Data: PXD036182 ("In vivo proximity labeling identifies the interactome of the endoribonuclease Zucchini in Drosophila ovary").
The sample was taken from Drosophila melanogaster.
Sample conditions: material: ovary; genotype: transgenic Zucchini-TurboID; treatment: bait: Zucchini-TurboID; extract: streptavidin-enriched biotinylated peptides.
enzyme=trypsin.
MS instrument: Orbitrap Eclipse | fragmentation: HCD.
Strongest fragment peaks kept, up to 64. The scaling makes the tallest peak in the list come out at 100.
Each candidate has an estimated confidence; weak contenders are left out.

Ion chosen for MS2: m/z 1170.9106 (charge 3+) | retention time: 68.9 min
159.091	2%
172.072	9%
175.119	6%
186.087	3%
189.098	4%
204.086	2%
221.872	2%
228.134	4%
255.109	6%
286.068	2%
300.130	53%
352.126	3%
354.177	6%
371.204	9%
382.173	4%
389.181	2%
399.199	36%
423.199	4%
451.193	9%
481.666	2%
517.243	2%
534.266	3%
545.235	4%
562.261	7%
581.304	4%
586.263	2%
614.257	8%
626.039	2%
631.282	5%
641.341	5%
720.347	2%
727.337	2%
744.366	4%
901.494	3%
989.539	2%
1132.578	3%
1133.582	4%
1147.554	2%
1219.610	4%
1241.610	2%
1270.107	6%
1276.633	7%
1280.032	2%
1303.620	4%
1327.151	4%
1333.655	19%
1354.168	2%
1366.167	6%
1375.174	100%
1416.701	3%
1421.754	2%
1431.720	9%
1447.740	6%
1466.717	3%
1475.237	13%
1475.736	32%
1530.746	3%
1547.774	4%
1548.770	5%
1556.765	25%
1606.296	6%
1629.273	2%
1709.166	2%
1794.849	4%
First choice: (cam)-GGQVYSIPLGGMLTRESC(cam)TIGGSGSSFIYGFVR, probability 75%
Neutral mass: 3509.710 Da
Labelled peaks: [(172.072, "b2"), (175.119, "y1"), (186.087, "internal GQ"), (228.134, "internal QV"), (300.130, "b3"), (371.204, "a4"), (382.173, "b4-17"), (399.199, "b4"), (534.266, "a5"), (545.235, "b5-17"), (562.261, "b5"), (631.282, "b6-18"), (641.341, "y5"), (744.366, "b7-18"), (901.494, "y7"), (1132.578, "y10"), (1133.582, "y10 isotope"), (1219.610, "y11"), (1270.107, "y24^2+"), (1276.633, "y12"), (1333.655, "y13"), (1366.167, "y26-18^2+"), (1375.174, "y26^2+"), (1431.720, "b14"), (1466.717, "y28-17^2+"), (1475.237, "y28^2+"), (1475.736, "y28^2+ isotope"), (1530.746, "y15-17"), (1547.774, "y15"), (1548.770, "y15 isotope"), (1556.765, "y29^2+"), (1606.296, "y30^2+"), (1794.849, "y17")]